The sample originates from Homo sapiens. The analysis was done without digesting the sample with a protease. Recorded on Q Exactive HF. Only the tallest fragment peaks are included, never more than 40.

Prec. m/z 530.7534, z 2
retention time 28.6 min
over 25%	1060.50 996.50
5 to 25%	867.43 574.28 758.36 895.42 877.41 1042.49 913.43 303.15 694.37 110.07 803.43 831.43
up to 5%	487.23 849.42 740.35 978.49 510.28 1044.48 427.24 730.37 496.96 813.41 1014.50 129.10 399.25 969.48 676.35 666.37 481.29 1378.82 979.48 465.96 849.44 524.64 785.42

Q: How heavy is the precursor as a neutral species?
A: From (m/z − 1.00728) × 2 we get 1059.492 Da.

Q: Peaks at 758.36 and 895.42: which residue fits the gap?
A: They sit 137.06 apart, and that matches histidine (H) (residue mass 137.06).

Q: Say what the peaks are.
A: y2 = 303.15, y4 = 487.23, b4 = 427.24, b5 = 574.28, b7 = 758.36, b8 = 895.42, b5-CH4SO = 510.28, b7-CH4SO = 694.37, b7-H2O = 740.35, b8-CH4SO = 831.43, b8-H2O = 877.41, a4 = 399.25, a7 = 730.37, a8 = 867.43, parent = 1060.50, imm(H) = 110.07

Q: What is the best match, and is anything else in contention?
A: RNGVM[Oxidation]PSHF
Est. probability: 99%